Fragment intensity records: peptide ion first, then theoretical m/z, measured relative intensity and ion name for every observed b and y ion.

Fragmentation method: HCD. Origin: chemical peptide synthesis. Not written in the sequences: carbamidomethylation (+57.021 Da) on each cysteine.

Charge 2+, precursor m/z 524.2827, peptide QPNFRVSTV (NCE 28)
  118.086: 60 "y1"
  219.134: 82 "y2"
  226.119: 3 "b2"
  306.166: 16 "y3"
  405.234: 2 "y4"
  411.727: 3 "y7(2+)"
  460.253: 20 "y8(2+)"
  465.743: 73 "b8(2+)"
  561.336: 59 "y5"
  708.404: 37 "y6"
  822.447: 100 "y7"
  829.432: 2 "b7"
  919.500: 16 "y8"

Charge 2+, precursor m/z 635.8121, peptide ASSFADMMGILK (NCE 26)
  147.113: 9 "y1"
  159.076: 19 "b2"
  246.108: 5 "b3"
  260.197: 19 "y2"
  373.281: 3 "y3"
  393.177: 8 "b4"
  430.302: 15 "y4"
  464.214: 5 "b5"
  513.262: 14 "y9(2+)"
  556.778: 15 "y10(2+)"
  561.343: 15 "y5"
  579.241: 3 "b6"
  600.294: 5 "y11(2+)"
  692.383: 19 "y6"
  710.281: 1 "b7"
  807.410: 62 "y7"
  841.322: 1 "b8"
  878.447: 100 "y8"
  898.343: 2 "b9"
  1011.427: 3 "b10"
  1025.516: 33 "y9"
  1112.548: 32 "y10"
  1199.580: 3 "y11"

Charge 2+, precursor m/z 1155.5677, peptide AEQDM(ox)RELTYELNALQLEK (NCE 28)
  147.113: 3 "y1"
  276.155: 6 "y2"
  389.239: 35 "y3"
  517.298: 34 "y4"
  630.382: 17 "y5"
  701.419: 13 "y6"
  748.340: 5 "b12(2+)"
  805.362: 6 "b13(2+)"
  815.462: 12 "y7"
  840.880: 58 "b14(2+)"
  876.352: 4 "b7"
  897.422: 23 "b15(2+)"
  928.546: 19 "y8"
  933.985: 100 "y15(2+)"
  961.452: 19 "b16(2+)"
  989.436: 17 "b8"
  991.499: 4 "y16(2+)"
  1017.994: 22 "b17(2+)"
  1055.528: 31 "y17(2+)"
  1057.589: 7 "y9"
  1082.515: 14 "b18(2+)"
  1090.483: 6 "b9"
  1220.652: 6 "y10"
  1253.547: 7 "b10"
  1321.700: 7 "y11"
  1382.589: 14 "b11"
  1495.673: 12 "b12"
  1793.837: 7 "b15"

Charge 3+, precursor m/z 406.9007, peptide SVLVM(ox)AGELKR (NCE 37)
  175.119: 65 "y1"
  187.108: 35 "b2"
  208.653: 2 "y3(2+)"
  300.192: 3 "b3"
  301.685: 5 "y5(2+)"
  303.214: 11 "y2"
  337.203: 8 "y6(2+)"
  410.721: 15 "y7(2+)"
  416.298: 28 "y3"
  460.255: 5 "y8(2+)"
  545.341: 12 "y4"
  602.362: 58 "y5"
  673.399: 100 "y6"
  820.435: 24 "y7"

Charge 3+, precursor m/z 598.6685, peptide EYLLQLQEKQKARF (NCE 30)
  166.086: 11 "y1"
  293.113: 28 "b2"
  322.187: 100 "y2"
  389.240: 3 "y6(2+)"
  393.224: 6 "y3"
  406.197: 9 "b3"
  453.761: 3 "y7(2+)"
  517.791: 11 "y8(2+)"
  519.281: 4 "b4"
  521.319: 6 "y4"
  574.333: 58 "y9(2+)"
  638.362: 69 "y10(2+)"
  647.340: 3 "b5"
  649.378: 9 "y5"
  694.904: 100 "y11(2+)"
  751.446: 72 "y12(2+)"
  760.424: 5 "b6"
  777.473: 3 "y6"
  832.978: 5 "y13(2+)"
  888.483: 5 "b7"
  906.516: 3 "y7"
  1017.525: 10 "b8"
  1034.574: 5 "y8"
  1145.620: 20 "b9"
  1147.658: 18 "y9"
  1275.717: 4 "y10"

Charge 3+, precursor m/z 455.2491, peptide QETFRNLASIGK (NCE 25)
  147.113: 16 "y1"
  202.629: 5 "y4(2+)"
  204.134: 45 "y2"
  238.147: 2 "y5(2+)"
  258.108: 9 "b2"
  294.689: 3 "y6(2+)"
  317.218: 15 "y3"
  388.688: 2 "b6(2+)"
  404.250: 72 "y4"
  429.761: 29 "y8(2+)"
  445.230: 2 "b7(2+)"
  475.287: 71 "y5"
  503.296: 40 "y9(2+)"
  524.265: 2 "b9(2+)"
  553.819: 100 "y10(2+)"
  588.372: 7 "y6"
  609.317: 12 "b11(2+)"
  618.341: 33 "y11(2+)"
  662.326: 1 "b5"
  702.414: 6 "y7"
  1047.522: 1 "b9"

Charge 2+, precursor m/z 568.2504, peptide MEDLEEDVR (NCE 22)
  175.119: 6 "y1"
  261.090: 63 "b2"
  274.187: 28 "y2"
  376.117: 32 "b3"
  389.214: 7 "y3"
  438.209: 1 "y7(2+)"
  489.201: 13 "b4"
  502.730: 4 "y8(2+)"
  518.257: 22 "y4"
  618.244: 9 "b5"
  647.299: 43 "y5"
  747.287: 2 "b6"
  760.384: 21 "y6"
  862.313: 10 "b7"
  875.411: 100 "y7"
  961.382: 2 "b8"
  1004.453: 28 "y8"

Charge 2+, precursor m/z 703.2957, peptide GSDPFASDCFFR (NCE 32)
  145.061: 3 "b2"
  175.119: 14 "y1"
  260.088: 5 "b3"
  322.187: 6 "y2"
  357.140: 7 "b4"
  469.256: 5 "y3"
  504.209: 4 "b5"
  525.229: 2 "y8(2+)"
  573.755: 41 "y9(2+)"
  575.246: 7 "b6"
  629.286: 32 "y4"
  631.269: 1 "y10(2+)"
  662.278: 2 "b7"
  744.313: 18 "y5"
  831.345: 80 "y6"
  902.383: 100 "y7"
  1049.451: 48 "y8"
  1146.504: 30 "y9"
  1261.531: 1 "y10"

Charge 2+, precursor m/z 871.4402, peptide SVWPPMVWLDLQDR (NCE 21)
  187.108: 2 "b2"
  373.187: 6 "b3"
  470.240: 3 "b4"
  531.289: 1 "y4"
  685.350: 100 "y11(2+)"
  759.400: 1 "y6"
  778.390: 32 "y12(2+)"
  797.401: 3 "b7"
  945.479: 4 "y7"
  1044.547: 2 "y8"
  1272.641: 6 "y10"
  1369.693: 15 "y11"

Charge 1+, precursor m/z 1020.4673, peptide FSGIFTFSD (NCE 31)
  221.077: 41 "y2"
  235.108: 76 "b2"
  292.129: 91 "b3"
  368.145: 62 "y3"
  405.213: 100 "b4"
  469.193: 10 "y4"
  552.282: 28 "b5"
  616.261: 26 "y5"
  653.329: 28 "b6"

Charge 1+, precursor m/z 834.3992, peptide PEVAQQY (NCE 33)
  182.081: 13 "y1"
  227.103: 100 "b2"
  310.140: 23 "y2"
  326.171: 88 "b3"
  397.208: 50 "b4"
  438.198: 7 "y3"
  509.235: 2 "y4"
  525.267: 31 "b5"
  608.304: 3 "y5"
  653.325: 15 "b6"